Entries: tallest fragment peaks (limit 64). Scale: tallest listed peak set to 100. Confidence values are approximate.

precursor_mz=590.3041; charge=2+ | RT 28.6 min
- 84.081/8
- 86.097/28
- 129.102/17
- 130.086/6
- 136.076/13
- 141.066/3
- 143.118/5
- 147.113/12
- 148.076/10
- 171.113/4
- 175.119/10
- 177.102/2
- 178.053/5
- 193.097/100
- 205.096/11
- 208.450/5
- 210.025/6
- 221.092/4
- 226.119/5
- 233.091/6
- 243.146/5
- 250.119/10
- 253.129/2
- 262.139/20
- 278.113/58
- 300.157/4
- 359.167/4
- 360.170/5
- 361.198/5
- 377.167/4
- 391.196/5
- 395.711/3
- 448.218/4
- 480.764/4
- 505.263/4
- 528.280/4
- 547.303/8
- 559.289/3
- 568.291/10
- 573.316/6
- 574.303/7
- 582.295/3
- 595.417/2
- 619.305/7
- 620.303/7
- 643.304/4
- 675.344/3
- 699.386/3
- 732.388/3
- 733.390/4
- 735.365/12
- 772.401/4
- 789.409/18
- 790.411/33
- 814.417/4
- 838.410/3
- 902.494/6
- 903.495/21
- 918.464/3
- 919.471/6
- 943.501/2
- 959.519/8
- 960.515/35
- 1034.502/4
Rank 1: (+57.02)-YGIGLNKDDK
Probability: 85%
Monoisotopic mass: 1178.5932 Da; Explained intensity: 57%; Protein: ABC transporter substrate-binding protein (RAM_12015, A0A9R0NUI9); Location: 257-266; Organism: Amycolatopsis mediterranei; Measured neutral mass: 1178.594 Da
Assigned peaks: 84.081 (imm. K-NH3); 86.097 (imm. L/I); 129.102 (y1-H2O+); 130.086 (y1-NH3+); 136.076 (imm. Y); 143.118 (internal-GI-CO); 147.113 (y1+); 171.113 (internal-GI); 193.097 (a1+); 221.092 (b1+); 243.146 (internal-NK); 250.119 (a2+); 262.139 (y2+); 278.113 (b2+); 377.167 (y3+); 391.196 (b3+); 448.218 (b4+); 505.263 (y4+); 619.305 (y5+); 675.344 (b6+); 732.388 (y6+); 789.409 (y7+); 902.494 (y8+); 918.464 (b8+); 959.519 (y9+)

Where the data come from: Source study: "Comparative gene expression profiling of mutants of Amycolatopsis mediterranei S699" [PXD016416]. Organism(s): Amycolatopsis mediterranei S699. Sample details: material: cells. Digestion of the proteins employed trypsin. The instrument in this experiment was Q Exactive.